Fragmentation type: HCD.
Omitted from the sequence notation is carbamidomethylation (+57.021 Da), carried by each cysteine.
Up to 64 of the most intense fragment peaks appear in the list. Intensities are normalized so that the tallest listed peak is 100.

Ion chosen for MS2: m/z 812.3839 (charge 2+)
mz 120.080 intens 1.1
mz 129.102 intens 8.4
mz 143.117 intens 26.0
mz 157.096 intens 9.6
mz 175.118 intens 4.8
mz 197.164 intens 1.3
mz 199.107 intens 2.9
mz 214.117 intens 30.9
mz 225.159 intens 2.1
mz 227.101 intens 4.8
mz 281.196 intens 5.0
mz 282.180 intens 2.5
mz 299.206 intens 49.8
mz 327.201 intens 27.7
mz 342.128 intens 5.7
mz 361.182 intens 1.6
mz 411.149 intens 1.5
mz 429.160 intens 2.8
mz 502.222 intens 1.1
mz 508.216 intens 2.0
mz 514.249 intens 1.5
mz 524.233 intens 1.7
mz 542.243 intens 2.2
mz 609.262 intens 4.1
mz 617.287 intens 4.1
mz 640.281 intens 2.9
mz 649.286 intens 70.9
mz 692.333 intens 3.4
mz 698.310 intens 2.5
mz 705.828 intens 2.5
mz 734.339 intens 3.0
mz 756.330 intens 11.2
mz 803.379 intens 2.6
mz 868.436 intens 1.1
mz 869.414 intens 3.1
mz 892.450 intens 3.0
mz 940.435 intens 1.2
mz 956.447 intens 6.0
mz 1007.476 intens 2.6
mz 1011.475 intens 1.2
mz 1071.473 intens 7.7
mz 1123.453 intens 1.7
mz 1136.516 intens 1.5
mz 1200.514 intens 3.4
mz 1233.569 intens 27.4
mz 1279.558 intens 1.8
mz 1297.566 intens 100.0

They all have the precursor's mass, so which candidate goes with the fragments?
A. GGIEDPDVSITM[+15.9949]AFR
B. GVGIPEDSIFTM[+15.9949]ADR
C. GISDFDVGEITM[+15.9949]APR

Answer B: GVGIPEDSIFTM[+15.9949]ADR.

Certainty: 99%
Ions assigned:
F immonium: 120.080
a2: 129.102
b2: 157.096
y1: 175.118
int PE-CO: 199.107
b3: 214.117
int PE: 227.101
a4: 299.206
b4: 327.201
int PED: 342.128
y3: 361.182
int PEDS: 429.160
y4: 508.216
int PEDSI: 542.243
y5: 609.262
y11-CH4SO²⁺: 617.287
y11-H2O²⁺: 640.281
y11²⁺: 649.286
y6-CH4SO: 692.333
y12²⁺: 705.828
y13²⁺: 734.339
y6: 756.330
parent-H2O²⁺: 803.379
b9: 868.436
y7: 869.414
y8-CH4SO: 892.450
y8: 956.447
y9-CH4SO: 1007.476
y9: 1071.473
y10-CH4SO: 1136.516
y10: 1200.514
y11-CH4SO: 1233.569
y11-H2O: 1279.558
y11: 1297.566